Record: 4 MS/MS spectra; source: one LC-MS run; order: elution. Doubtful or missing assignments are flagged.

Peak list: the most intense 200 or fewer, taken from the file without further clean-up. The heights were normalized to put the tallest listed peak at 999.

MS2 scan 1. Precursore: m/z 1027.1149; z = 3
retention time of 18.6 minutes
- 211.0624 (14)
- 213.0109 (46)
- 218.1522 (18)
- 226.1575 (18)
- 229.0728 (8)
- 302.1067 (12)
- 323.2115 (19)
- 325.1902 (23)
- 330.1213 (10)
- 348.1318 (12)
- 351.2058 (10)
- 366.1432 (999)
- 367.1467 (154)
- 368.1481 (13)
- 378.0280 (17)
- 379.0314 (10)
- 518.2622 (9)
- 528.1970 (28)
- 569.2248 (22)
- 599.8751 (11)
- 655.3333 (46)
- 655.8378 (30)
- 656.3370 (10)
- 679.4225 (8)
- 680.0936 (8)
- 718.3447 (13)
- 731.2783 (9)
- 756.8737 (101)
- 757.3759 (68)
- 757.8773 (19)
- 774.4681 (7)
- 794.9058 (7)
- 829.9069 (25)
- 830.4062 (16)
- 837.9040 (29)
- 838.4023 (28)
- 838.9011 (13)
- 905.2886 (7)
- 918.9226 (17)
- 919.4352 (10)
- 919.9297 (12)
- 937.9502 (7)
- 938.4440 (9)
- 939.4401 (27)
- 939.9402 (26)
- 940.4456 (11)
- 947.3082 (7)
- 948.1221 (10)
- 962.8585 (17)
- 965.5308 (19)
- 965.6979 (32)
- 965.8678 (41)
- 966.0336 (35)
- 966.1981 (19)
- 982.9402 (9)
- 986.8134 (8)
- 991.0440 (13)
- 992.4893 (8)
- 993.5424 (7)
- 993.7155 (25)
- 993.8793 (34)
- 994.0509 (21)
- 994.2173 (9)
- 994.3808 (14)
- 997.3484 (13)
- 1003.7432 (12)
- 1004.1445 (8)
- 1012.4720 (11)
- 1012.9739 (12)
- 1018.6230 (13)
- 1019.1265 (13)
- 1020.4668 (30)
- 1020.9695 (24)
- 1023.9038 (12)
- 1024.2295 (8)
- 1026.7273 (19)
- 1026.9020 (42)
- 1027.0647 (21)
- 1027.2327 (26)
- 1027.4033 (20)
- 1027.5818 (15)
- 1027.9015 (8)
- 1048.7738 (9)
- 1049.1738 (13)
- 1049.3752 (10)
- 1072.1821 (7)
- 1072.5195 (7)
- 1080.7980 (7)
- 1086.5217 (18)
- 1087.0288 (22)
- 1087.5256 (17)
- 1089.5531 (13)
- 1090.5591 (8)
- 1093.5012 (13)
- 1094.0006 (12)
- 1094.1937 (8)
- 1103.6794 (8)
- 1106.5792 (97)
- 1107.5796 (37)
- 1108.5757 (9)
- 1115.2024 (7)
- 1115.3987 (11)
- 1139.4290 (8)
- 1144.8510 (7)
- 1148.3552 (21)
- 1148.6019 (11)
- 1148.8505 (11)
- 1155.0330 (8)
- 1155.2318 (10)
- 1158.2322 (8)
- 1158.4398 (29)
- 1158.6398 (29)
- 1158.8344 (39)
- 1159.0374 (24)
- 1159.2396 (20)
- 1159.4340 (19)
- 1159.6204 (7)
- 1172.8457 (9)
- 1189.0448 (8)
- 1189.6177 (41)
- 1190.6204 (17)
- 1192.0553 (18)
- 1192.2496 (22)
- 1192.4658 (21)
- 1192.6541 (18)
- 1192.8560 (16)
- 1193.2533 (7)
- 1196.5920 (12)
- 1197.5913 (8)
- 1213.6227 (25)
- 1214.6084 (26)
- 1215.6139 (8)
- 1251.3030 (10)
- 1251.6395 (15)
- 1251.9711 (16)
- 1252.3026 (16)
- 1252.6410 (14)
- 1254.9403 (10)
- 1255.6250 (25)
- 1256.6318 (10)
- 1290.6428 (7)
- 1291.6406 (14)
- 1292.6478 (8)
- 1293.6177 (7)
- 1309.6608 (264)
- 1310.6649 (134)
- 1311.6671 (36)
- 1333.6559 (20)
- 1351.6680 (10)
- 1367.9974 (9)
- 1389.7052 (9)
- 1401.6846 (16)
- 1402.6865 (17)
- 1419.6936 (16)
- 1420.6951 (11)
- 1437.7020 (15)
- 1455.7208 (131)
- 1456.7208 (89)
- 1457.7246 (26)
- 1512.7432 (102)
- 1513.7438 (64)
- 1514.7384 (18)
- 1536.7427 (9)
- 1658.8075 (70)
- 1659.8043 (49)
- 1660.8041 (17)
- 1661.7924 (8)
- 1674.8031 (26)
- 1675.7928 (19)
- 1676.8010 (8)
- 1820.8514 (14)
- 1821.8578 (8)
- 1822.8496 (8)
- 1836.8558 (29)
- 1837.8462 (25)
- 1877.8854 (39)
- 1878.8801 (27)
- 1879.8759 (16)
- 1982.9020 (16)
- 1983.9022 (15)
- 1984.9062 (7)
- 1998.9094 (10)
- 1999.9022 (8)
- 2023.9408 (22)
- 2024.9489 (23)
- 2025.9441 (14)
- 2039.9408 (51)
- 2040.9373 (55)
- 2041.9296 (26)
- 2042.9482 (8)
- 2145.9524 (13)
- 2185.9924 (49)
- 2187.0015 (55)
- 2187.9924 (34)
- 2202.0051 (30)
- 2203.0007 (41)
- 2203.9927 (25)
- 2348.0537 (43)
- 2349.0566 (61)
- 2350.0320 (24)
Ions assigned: -
Proposed peptide: unassigned

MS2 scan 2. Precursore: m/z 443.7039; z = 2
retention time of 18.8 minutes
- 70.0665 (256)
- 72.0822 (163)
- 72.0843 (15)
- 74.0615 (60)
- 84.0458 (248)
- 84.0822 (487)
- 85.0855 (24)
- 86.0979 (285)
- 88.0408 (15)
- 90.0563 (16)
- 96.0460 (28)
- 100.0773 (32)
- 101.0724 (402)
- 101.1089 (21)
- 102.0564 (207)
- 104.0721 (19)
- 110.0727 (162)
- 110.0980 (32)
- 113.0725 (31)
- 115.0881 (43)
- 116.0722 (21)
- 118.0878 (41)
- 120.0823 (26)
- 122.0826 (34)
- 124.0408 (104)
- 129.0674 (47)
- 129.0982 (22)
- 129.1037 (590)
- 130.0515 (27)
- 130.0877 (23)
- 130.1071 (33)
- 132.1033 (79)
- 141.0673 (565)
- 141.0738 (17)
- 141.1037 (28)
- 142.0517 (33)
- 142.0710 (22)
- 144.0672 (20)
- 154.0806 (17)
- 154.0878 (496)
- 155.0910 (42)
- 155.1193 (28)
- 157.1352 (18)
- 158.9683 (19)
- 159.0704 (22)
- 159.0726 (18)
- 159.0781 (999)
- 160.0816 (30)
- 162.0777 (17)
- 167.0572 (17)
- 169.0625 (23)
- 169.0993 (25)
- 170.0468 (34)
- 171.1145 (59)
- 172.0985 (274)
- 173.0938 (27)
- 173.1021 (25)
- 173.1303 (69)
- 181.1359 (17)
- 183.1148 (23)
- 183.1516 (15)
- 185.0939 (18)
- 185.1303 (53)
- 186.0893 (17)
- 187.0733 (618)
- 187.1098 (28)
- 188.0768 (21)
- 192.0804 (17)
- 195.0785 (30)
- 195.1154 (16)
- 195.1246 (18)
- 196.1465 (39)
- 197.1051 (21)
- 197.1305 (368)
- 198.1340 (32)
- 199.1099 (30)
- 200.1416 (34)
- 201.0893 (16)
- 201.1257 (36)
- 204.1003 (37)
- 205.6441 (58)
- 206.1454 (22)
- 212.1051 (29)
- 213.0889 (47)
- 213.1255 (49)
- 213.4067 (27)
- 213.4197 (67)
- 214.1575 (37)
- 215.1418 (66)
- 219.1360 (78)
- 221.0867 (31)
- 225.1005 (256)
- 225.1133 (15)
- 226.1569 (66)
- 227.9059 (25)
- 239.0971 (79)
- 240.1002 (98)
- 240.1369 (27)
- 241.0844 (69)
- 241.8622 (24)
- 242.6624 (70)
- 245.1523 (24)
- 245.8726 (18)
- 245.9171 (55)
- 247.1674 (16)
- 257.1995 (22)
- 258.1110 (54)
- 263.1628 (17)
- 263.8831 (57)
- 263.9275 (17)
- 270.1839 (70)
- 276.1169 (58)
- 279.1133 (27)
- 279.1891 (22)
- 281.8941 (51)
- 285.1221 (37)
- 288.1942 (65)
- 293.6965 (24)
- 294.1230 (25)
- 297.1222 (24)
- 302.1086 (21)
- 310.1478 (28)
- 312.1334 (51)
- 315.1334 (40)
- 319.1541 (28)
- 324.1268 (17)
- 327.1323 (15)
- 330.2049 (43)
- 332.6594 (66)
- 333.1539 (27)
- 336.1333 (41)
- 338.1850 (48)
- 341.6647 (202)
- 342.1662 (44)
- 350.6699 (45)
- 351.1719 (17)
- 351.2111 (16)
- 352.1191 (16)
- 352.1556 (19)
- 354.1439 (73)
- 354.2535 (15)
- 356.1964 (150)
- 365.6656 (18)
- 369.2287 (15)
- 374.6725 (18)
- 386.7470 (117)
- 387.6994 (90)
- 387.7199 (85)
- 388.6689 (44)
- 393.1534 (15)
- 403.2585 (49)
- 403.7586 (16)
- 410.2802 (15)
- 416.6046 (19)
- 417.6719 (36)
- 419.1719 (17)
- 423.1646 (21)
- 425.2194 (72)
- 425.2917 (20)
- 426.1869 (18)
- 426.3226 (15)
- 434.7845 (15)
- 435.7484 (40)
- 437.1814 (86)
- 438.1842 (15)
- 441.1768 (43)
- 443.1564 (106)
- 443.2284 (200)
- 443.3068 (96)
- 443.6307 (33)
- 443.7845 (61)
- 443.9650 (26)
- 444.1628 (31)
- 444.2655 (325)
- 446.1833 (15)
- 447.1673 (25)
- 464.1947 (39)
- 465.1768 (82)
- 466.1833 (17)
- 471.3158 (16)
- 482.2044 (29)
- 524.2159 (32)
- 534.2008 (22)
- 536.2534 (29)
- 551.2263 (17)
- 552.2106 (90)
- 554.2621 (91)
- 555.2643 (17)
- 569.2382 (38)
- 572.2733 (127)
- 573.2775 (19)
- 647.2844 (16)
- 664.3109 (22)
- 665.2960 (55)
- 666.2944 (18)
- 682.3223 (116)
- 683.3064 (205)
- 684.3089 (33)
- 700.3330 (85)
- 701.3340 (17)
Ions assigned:
- y1, 132.1033
- y2, 219.1360
- y3, 356.1964
- y5, 572.2733
- y6, 700.3330
- y6 2+, 350.6699
- b2, 187.0733
- b3, 315.1334
- y2-H2O, 201.1257
- y3-H2O, 338.1850
- y4-H2O, 425.2194
- y5-H2O, 554.2621
- y6-H2O, 682.3223
- y6-NH3, 683.3064
- y6-H2O 2+, 341.6647
- b2-H2O, 169.0625
- b3-H2O, 297.1222
- a2, 159.0781
- internal SHS-H2O, 294.1230
- internal SHS, 312.1334
- internal ESH-H2O, 336.1333
- internal ESH, 354.1439
- internal ESHS, 441.1768
- internal QESH, 482.2044
- Imm-E-H2O, 84.0458
- Imm-L/I, 86.0979
- Imm-Q, 101.0724
- Imm-E, 102.0564
- Imm-H, 110.0727
- a2 13C, 160.0816
- b2 13C, 188.0768
- y6-H2O 2+ 13C, 342.1662
- y6 2+ 13C, 351.1719
- y5-H2O 13C, 555.2643
- y5 13C, 573.2775
- y6-NH3 13C, 684.3089
- y6 13C, 701.3340
Proposed peptide: GEQESHSL
Match probability: 85%
Theoretical neutral mass: 885.3828 Da | Protein: Polycomb protein SUZ12 (SUZ12, Q15022)

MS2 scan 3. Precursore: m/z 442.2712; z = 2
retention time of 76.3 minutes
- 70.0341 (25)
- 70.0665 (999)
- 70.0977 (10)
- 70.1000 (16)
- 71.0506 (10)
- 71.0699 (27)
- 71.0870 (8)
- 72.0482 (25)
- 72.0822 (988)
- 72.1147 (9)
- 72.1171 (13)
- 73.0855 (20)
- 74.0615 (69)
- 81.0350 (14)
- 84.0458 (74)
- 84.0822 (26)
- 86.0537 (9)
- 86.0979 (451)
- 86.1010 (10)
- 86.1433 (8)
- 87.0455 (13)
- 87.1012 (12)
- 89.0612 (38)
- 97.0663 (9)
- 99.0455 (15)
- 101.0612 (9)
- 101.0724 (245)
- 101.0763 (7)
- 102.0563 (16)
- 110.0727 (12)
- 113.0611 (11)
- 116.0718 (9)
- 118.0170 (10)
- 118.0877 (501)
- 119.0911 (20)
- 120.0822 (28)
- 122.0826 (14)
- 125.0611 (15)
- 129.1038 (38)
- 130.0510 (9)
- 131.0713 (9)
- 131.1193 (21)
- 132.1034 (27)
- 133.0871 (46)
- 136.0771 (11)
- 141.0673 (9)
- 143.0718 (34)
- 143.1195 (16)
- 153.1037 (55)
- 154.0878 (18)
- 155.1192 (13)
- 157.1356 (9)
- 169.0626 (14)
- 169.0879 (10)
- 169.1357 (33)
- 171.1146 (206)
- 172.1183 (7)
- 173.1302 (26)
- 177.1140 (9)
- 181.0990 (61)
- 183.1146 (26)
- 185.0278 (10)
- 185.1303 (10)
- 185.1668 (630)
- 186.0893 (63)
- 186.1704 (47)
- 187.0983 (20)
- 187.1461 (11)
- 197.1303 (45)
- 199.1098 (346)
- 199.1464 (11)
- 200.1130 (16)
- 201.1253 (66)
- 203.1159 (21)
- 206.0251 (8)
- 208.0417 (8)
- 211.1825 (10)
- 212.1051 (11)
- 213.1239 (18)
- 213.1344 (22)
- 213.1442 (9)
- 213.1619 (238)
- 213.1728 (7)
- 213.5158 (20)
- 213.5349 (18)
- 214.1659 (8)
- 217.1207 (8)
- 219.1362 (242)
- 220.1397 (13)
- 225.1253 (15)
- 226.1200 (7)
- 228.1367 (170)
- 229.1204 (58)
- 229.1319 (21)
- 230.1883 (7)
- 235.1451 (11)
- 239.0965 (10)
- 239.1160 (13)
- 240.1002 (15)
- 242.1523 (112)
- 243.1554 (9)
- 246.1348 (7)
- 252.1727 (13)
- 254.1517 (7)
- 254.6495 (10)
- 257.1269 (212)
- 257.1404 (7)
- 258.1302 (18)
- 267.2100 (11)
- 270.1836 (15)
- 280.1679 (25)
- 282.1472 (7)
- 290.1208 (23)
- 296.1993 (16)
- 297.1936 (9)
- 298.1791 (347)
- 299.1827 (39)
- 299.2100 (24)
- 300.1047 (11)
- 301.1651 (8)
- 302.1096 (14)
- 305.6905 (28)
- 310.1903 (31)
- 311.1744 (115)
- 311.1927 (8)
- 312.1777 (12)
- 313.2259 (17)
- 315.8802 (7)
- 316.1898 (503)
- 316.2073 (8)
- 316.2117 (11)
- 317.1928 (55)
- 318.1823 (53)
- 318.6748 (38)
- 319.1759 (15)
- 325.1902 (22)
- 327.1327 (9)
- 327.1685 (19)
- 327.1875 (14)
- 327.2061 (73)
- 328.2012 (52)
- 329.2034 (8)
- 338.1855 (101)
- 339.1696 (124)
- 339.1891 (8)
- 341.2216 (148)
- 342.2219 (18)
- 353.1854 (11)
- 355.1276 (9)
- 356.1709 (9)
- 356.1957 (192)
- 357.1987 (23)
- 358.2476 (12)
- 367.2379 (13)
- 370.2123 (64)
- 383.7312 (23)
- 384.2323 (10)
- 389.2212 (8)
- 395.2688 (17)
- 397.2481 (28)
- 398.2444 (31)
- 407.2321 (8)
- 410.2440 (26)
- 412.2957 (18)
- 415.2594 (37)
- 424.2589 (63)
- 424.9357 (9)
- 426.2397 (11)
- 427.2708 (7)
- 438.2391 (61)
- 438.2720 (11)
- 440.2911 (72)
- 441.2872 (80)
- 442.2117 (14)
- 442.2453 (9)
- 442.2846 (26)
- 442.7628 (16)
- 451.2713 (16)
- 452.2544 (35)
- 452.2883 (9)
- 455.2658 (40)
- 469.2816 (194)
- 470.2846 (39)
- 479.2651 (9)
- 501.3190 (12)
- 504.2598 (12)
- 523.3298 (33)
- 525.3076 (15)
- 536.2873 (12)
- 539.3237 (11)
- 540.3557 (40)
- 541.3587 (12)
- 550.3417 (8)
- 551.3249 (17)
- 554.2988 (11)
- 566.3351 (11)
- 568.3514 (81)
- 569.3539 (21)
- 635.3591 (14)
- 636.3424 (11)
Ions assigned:
- y1, 118.0877
- y2, 219.1362
- y3, 316.1898
- y4, 415.2594
- b2, 213.1619
- b3, 341.2216
- b4, 398.2444
- b5, 469.2816
- b6, 568.3514
- y2-H2O, 201.1253
- y3-H2O, 298.1791
- y4-H2O, 397.2481
- y6-H2O, 525.3076
- b5-H2O, 451.2713
- b5-NH3, 452.2544
- b6-H2O, 550.3417
- b6-NH3, 551.3249
- a2, 185.1668
- a3, 313.2259
- a5, 441.2872
- a6, 540.3557
- internal AV-CO, 143.1195
- internal VP-CO, 169.1357
- internal AV, 171.1146
- internal PT-H2O, 181.0990
- internal QG, 186.0893
- internal VP, 197.1303
- internal PT, 199.1098
- internal GAV, 228.1367
- internal LQ, 242.1523
- internal QGA, 257.1269
- internal GAVP, 325.1902
- internal QGAV, 356.1957
- internal LQGA, 370.2123
- Imm-P, 70.0665
- Imm-V, 72.0822
- Imm-T, 74.0615
- Imm-Q-NH3, 84.0458
- Imm-L/I, 86.0979
- Imm-Q, 101.0724
- Imm-V 13C, 73.0855
- y1 13C, 119.0911
- internal AV 13C, 172.1183
- a2 13C, 186.1704
- internal PT 13C, 200.1130
- y2 13C, 220.1397
- internal LQ 13C, 243.1554
- internal QGA 13C, 258.1302
- y3-H2O 13C, 299.1827
- y3 13C, 317.1928
- b3 13C, 342.2219
- internal QGAV 13C, 357.1987
- a5 13C, 442.2846
- b5 13C, 470.2846
- a6 13C, 541.3587
- b6 13C, 569.3539
Proposed peptide: VLQGAVPTV
Match probability: 95%
Theoretical neutral mass: 882.5175 Da | Protein: Zinc finger MYM-type protein 4 (ZMYM4, Q5VZL5)

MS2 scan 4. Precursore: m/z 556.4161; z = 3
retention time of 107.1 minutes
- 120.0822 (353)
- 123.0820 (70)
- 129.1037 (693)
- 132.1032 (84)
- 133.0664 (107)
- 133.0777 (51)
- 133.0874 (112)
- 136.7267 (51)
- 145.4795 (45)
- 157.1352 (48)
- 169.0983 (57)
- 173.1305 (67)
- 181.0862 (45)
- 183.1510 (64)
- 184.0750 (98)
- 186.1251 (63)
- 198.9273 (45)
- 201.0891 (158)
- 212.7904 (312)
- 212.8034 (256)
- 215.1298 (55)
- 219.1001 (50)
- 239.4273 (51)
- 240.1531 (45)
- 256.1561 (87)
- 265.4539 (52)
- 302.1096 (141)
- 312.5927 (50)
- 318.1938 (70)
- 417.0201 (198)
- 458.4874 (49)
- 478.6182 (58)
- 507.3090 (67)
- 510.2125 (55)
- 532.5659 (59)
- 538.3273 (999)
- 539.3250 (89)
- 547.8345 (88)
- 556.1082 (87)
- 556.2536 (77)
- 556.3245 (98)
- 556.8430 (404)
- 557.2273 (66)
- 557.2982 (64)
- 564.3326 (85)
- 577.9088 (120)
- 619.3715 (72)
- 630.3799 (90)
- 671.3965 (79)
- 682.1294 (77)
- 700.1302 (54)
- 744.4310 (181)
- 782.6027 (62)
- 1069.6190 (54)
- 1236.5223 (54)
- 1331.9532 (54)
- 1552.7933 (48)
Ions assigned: -
Proposed peptide: unassigned

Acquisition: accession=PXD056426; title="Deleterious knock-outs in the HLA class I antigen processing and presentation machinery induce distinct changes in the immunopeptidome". Species sampled: Homo sapiens. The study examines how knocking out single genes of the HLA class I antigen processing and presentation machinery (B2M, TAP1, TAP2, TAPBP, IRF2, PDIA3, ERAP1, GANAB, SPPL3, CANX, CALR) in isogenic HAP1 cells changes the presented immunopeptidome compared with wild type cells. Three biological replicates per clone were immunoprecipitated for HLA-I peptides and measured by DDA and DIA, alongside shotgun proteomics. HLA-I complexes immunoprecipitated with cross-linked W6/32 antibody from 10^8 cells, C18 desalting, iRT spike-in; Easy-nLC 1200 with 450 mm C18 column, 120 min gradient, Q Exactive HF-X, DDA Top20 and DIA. No protease digestion was performed before the peptides were measured. The peptide ions were fragmented by HCD.